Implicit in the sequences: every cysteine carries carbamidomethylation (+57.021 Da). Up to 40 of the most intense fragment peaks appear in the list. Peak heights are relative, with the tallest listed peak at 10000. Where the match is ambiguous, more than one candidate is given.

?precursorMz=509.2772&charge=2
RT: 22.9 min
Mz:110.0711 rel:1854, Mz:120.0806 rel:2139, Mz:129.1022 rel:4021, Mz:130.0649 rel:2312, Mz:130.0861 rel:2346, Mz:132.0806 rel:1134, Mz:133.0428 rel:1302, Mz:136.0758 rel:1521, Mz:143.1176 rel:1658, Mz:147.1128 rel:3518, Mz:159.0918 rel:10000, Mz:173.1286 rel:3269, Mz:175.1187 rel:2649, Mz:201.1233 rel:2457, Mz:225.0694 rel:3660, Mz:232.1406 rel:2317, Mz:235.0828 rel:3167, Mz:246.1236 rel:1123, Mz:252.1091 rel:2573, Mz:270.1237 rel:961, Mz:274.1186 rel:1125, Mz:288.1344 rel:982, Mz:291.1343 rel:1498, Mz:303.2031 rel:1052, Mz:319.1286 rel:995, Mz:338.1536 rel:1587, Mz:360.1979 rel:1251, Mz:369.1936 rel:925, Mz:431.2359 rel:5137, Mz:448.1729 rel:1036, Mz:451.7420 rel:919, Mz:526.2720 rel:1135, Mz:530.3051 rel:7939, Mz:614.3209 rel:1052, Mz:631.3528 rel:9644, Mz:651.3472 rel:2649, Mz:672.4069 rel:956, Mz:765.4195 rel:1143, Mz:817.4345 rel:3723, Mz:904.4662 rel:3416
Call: LSWTVAQGR (0.99)
Modifications: none | Molecular formula: C45H72N14O13 | Monoisotopic mass: 1016.5403 Da | Explained intensity: 57% | Backbone bonds with an ion: 8 of 8 | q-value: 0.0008 | Precursor neutral mass: 1016.540 Da
Marked peaks: 159.0918 is imm. W, 631.3528 is y6, 530.3051 is y5, 431.2359 is y4, 817.4345 is y7, 904.4662 is y8, 173.1286 is a2, 175.1187 is y1, 201.1233 is b2, 232.1406 is y2, 360.1979 is y3, 274.1186 is internal SW, 246.1236 is internal SW-CO, 614.3209 is y6-NH3, 288.1344 is internal WT, 270.1237 is internal WT-H2O, 369.1936 is b3-H2O

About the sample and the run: Proteins were digested with trypsin. The instrument was Q Exactive.